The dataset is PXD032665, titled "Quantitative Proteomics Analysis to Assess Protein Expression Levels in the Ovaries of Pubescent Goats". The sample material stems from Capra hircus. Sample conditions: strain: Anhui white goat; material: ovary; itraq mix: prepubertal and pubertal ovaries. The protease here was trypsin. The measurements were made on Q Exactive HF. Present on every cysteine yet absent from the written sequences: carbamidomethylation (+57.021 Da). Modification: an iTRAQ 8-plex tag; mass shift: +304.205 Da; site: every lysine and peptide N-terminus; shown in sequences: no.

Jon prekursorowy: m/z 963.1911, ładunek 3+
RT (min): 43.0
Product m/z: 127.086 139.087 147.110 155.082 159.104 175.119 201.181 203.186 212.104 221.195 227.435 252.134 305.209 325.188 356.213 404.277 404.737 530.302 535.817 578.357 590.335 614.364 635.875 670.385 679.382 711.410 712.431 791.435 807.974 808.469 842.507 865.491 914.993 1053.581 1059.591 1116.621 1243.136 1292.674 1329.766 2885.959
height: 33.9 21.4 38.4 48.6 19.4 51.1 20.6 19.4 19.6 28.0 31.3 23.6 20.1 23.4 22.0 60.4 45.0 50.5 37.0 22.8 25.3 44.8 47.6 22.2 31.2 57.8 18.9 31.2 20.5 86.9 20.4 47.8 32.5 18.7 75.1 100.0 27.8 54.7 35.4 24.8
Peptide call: VADRLPNLSSPSTEGPPGPPPGTALR
P(correct): 0.90
Formula: C119[13C]7H207N36[15N]O40 | Calculated monoisotopic mass: 2886.5506 Da | Precursor error: +0.3 ppm | Intensity explained: 72% | Source protein: Target of myb1 membrane trafficking protein (TOM1, A0A452FWU3) | Species: Capra hircus | Observed mass: 2886.551 Da
Fragment matches: 1116.621 is y12 | 808.469 is y8 | 1059.591 is y11 | 404.277 is b1 | 711.410 is y7 | 175.119 is y1 | 530.302 is y11++ | 155.082 is internal GP | 865.491 is y9 | 635.875 is b9++ | 404.737 is y8++ | 614.364 is y6 | 535.817 is b7++ | 127.086 is internal GP-CO | 914.993 is b15++ | 679.382 is b10++ | 791.435 is y8-NH3 | 590.335 is b3 | 252.134 is internal GPP | 325.188 is internal LPN | 670.385 is b10-H2O++ | 356.213 is y7++ | 842.507 is b5-NH3 | 212.104 is internal PN | 1053.581 is b7-NH3